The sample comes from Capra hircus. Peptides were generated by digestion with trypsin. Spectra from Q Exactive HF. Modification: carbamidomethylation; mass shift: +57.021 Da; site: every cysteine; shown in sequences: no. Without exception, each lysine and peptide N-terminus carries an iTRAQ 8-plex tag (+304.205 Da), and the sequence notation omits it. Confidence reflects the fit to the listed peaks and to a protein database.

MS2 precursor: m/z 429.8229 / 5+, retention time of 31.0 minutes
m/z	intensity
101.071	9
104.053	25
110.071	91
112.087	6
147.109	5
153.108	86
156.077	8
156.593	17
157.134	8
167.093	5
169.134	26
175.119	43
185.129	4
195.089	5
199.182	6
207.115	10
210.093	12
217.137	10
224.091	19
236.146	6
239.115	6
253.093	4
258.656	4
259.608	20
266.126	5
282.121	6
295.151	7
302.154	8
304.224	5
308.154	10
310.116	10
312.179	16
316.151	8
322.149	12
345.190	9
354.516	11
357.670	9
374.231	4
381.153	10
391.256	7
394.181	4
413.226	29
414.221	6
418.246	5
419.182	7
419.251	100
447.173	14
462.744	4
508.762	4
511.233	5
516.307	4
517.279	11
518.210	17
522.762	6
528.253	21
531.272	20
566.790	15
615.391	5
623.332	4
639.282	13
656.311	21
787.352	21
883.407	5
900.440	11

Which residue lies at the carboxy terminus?
Arginine, R.

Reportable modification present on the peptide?
Yes, namely deamidation on N5.

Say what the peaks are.
175.119 y1, 312.179 y2, 156.593 y2++, 413.226 y3, 207.115 y3++, 528.253 y4, 656.311 y5, 787.352 y6, 394.181 y6++, 900.440 y7, 419.251 b1, 516.307 b2, 462.744 b6++, 531.272 b7++, 354.516 b7+++, 566.790 b8++, 623.332 b9++, 295.151 y2-NH3, 511.233 y4-NH3, 639.282 y5-NH3, 883.407 y7-NH3, 522.762 b7-NH3++, 391.256 a1, 157.134 internal AL-CO, 167.093 internal GH-CO, 185.129 internal AL, 195.089 internal GH, 239.115 internal TH, 253.093 internal HN[+0.9840], 266.126 internal GHA, 310.116 internal HN[+0.9840]G, 381.153 internal N[+0.9840]GHA, 447.173 internal HN[+0.9840]GH, 101.071 imm(Q), 104.053 imm(M), 110.071 imm(H), 112.087 imm(R-NH3)

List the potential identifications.
* NPVHN[+0.9840]GHALLMQDTHR (confidence 0.95)

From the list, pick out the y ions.
y1, y2, y3, y4, y5, y6 and y7.

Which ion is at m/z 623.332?
m/z 623.332 is labelled b9++, which refers to the first 9 residues (NPVHNGHAL), charge 2+.

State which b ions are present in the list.
b1, b2, b6, b7, b8 and b9.